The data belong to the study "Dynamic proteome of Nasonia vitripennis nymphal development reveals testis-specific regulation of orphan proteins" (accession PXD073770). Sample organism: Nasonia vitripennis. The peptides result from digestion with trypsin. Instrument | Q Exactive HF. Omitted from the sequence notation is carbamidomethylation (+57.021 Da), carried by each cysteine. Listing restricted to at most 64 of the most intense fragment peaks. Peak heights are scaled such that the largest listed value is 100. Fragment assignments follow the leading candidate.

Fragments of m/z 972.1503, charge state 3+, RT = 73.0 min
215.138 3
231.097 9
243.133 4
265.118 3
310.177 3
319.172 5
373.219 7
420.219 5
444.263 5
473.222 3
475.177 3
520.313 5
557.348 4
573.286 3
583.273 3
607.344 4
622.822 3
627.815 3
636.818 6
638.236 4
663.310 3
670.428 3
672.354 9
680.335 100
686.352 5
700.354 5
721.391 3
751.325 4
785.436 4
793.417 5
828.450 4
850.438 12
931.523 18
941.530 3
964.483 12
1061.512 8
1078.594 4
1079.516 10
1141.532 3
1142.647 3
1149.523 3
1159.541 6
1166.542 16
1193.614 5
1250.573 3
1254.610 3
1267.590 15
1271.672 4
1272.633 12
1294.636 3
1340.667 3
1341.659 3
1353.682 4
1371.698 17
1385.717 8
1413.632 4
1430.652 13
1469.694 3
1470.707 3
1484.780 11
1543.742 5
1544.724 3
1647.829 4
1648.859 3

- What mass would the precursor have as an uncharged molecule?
  2913.429 Da, i.e. (m/z − 1.00728) × 3.

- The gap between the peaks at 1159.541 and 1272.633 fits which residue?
  Spacing 113.092 -> leucine or isoleucine (L/I), residue mass 113.084.

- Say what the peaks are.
  a2 (215.138) | ET internal (231.097) | b2 (243.133) | YT internal (265.118) | y3 (319.172) | y4 (420.219) | b4 (473.222) | b12-H2O^2 (627.815) | b12^2 (636.818) | y6-NH3 (663.310) | a7 (672.354) | y6 (680.335) | b13^2 (686.352) | b7 (700.354) | y7 (793.417) | b8 (828.450) | y8 (850.438) | y9 (964.483) | b20^2 (1061.512) | y10 (1079.516) | b11-H2O (1141.532) | y11-NH3 (1149.523) | b11 (1159.541) | y11 (1166.542) | y12-NH3 (1250.573) | b12-H2O (1254.610) | y12 (1267.590) | b12 (1272.633) | b13-H2O (1353.682) | b13 (1371.698) | y13-NH3 (1413.632) | y13 (1430.652) | b14 (1484.780) | y14 (1543.742) | b15 (1647.829)

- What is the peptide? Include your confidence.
    ELETAGVKDDTLVIYTSDNGIPYTSGR (confidence 99%)
Likely co-fragmented peptide: IDTNINECQALILAPTR [z=2] - y3 (373.219) | y6 (670.428) | y11 (1271.672) | y12 (1385.717)